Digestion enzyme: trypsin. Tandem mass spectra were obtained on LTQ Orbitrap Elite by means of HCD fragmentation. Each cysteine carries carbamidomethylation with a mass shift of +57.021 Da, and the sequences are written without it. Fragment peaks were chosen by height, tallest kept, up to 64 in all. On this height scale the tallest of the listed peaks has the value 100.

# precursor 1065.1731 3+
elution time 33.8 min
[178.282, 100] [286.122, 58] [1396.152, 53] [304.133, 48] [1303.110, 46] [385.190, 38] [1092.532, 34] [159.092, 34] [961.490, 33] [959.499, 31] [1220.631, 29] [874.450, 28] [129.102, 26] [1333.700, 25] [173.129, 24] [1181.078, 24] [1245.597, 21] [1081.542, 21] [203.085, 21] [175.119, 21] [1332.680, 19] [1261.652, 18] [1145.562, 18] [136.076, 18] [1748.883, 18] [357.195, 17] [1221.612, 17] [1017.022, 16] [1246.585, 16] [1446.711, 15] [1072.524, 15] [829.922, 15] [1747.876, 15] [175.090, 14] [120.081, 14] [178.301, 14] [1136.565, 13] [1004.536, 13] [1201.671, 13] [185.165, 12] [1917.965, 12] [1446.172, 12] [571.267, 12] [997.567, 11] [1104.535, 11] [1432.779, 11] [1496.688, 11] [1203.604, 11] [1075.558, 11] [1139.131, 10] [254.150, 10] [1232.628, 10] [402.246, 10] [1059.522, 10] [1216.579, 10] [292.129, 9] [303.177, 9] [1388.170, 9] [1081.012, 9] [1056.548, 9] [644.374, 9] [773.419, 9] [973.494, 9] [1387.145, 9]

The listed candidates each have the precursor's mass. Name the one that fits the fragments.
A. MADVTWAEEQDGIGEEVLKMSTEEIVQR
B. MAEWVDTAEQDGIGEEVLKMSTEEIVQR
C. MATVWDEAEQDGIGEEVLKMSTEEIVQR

C, namely MATVWDEAEQDGIGEEVLKMSTEEIVQR.

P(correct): 99%
Ion assignments: 159.092 (imm W), 175.090 (a2), 175.119 (y1), 203.085 (b2), 286.122 (b3-H2O), 303.177 (y2), 304.133 (b3), 385.190 (b4-H2O), 402.246 (y3), 571.267 (b5-H2O), 644.374 (y5), 773.419 (y6), 874.450 (y7), 959.499 (y17++), 961.490 (y8), 1017.022 (y18++), 1072.524 (y19-NH3++), 1092.532 (y9), 1136.565 (y20-H2O++), 1145.562 (y20++), 1181.078 (y21++), 1203.604 (y10-NH3), 1220.631 (y10), 1245.597 (y22++), 1303.110 (y23++), 1333.700 (y11), 1387.145 (y24-H2O++), 1396.152 (y24++), 1432.779 (y12), 1446.172 (b26++), 1747.876 (y15), 1748.883 (y15 13C), 1917.965 (y17)